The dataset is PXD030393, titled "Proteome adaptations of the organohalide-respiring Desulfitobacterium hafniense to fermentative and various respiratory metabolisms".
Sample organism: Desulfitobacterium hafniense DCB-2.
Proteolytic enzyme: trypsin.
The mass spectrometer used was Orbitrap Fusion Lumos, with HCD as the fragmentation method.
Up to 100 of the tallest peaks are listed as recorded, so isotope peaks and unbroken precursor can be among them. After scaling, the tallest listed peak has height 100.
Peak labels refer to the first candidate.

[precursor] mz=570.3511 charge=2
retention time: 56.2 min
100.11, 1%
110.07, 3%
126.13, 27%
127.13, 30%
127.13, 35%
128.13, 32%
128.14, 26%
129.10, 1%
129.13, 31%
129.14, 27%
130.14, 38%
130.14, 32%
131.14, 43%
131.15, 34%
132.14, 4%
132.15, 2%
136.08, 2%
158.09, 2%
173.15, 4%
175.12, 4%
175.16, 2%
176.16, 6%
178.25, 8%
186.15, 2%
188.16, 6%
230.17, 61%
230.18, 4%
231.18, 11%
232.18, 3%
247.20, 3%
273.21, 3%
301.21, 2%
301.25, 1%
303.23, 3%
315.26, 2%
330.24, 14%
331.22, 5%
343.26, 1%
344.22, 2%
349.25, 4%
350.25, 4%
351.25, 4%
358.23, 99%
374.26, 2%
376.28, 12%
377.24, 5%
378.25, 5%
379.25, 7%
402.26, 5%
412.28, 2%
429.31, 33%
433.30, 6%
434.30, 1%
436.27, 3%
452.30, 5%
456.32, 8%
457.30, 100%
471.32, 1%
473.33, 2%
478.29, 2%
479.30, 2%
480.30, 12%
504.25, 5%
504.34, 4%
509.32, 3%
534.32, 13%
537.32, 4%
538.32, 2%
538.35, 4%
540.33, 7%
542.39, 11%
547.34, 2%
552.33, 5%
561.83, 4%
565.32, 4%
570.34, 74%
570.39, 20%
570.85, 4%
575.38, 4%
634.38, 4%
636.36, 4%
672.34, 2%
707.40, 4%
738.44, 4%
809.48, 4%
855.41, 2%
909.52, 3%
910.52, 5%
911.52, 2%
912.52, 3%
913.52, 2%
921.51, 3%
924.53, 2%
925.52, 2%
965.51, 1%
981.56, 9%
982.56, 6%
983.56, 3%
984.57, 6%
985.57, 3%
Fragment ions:
  376.28 y1 +K[+229.1629]
  433.30 y2 +G
  504.34 y3 +A
  575.38 y4 +A
  738.44 y5 +Y
  809.48 y6 +A
  331.22 b1 +[+229.1629]-T
  402.26 b2 +A
  565.32 b3 +Y
  636.36 b4 +A
  707.40 b5 +A
  303.23 a1
  374.26 a2
  537.32 a3
  136.08 immonium Y
  230.17 whole tag
  126.13 tag reporter
  127.13 tag reporter
  127.13 tag reporter
  128.13 tag reporter
  128.14 tag reporter
  129.13 tag reporter
  129.14 tag reporter
  130.14 tag reporter
  130.14 tag reporter
  131.14 tag reporter
  131.15 tag reporter
  132.14 tag reporter 13C
  132.15 tag reporter 13C
  231.18 whole tag 13C
  232.18 whole tag 13C2
  434.30 y2 13C
  538.32 a3 13C
Match: [+229.1629]-TAYAAGK[+229.1629] [0.80]; or another sequence or form [0.20]